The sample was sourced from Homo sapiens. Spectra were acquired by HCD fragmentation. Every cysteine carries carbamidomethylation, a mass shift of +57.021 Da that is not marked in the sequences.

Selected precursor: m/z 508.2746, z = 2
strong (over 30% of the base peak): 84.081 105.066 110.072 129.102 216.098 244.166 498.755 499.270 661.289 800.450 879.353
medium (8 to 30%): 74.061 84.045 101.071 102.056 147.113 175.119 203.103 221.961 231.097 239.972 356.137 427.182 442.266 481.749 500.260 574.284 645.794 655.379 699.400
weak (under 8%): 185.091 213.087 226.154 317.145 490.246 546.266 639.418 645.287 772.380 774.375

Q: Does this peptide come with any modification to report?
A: Nope.

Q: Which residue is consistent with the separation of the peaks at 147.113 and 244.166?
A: The gap amounts to 97.053; the matching residue is proline (P) at residue mass 97.053.

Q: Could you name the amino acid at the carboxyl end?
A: Lysine, i.e. K.

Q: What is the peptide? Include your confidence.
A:
1. SQTKEPTPK (very high, 99%)

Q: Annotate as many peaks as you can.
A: 147.113 -> y1, 244.166 -> y2, 442.266 -> y4, 699.400 -> y6, 800.450 -> y7, 216.098 -> b2, 317.145 -> b3, 574.284 -> b5, 772.380 -> b7, 129.102 -> y1-H2O, 226.154 -> y2-H2O, 499.270 -> p-H2O^2+, 74.061 -> imm T, 84.045 -> imm E-H2O, 84.081 -> imm K-NH3, 101.071 -> imm Q, 102.056 -> imm E

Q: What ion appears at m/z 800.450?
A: The peak at m/z 800.450 is the ion y7, which here means the last 7 residues (TKEPTPK), charge 1+.

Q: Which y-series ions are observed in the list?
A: y1, y2, y4, y6 and y7.